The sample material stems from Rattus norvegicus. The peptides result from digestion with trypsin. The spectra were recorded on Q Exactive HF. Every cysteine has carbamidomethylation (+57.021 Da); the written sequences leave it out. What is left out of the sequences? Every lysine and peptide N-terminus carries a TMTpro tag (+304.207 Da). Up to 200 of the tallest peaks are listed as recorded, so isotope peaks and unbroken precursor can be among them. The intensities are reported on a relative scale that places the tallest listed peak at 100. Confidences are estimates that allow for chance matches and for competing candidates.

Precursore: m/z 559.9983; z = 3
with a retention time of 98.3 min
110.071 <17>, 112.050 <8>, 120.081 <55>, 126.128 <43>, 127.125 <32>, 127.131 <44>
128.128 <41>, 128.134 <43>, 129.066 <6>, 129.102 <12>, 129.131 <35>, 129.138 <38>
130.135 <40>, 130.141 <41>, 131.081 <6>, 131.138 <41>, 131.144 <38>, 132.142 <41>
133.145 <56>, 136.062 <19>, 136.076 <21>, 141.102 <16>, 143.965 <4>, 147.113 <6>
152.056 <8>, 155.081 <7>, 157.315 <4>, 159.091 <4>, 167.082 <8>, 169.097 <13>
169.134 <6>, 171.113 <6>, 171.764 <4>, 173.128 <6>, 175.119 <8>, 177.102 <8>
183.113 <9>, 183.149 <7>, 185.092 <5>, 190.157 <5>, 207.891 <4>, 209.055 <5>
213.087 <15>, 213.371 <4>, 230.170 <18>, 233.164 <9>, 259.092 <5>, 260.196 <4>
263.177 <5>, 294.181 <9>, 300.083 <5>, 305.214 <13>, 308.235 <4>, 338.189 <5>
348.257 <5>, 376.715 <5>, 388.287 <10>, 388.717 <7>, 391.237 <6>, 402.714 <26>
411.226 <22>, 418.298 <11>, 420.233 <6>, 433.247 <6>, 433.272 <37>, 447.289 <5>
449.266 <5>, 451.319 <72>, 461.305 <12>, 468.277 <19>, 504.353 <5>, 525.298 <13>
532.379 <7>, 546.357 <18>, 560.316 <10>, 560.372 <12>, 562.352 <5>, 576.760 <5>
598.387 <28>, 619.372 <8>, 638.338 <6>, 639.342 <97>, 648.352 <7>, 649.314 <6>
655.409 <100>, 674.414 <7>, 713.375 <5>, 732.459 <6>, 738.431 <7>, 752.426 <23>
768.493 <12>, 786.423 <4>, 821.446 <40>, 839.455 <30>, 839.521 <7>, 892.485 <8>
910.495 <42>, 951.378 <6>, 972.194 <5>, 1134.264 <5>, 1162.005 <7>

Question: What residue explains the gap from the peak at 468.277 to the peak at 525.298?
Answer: gap=57.021; residue=glycine (G); residue mass=57.021

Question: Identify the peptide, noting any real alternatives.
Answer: YGNLSALGFK
Match confidence: 99%
Close rivals: none found

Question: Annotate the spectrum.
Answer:
y1 +K: 451.319
y2 +F: 598.387
y3 +G: 655.409
y4 +L: 768.493
b1 +Y: 468.277
b2 +G: 525.298
b3 +N: 639.342
b4 +L: 752.426
b5 +S: 839.455
b6 +A: 910.495
b5-H2O: 821.446
b6-H2O: 892.485
internal LG: 171.113
Imm-F: 120.081
Imm-Y: 136.076
cleaved tag: 305.214
reporter: 126.128
reporter: 127.125
reporter: 127.131
reporter: 128.128
reporter: 128.134
reporter: 129.131
reporter: 129.138
reporter: 130.135
reporter: 130.141
reporter: 131.138
reporter: 131.144
reporter: 132.142
reporter: 133.145

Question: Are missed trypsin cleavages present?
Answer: Missed cleavages: none.

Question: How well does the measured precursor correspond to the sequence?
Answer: The computed m/z is 559.9988; the error is therefore -1.0 ppm.

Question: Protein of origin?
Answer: Long-chain-fatty-acid--CoA ligase ACSBG1 (Acsbg1, Q924N5), residues 113 to 122.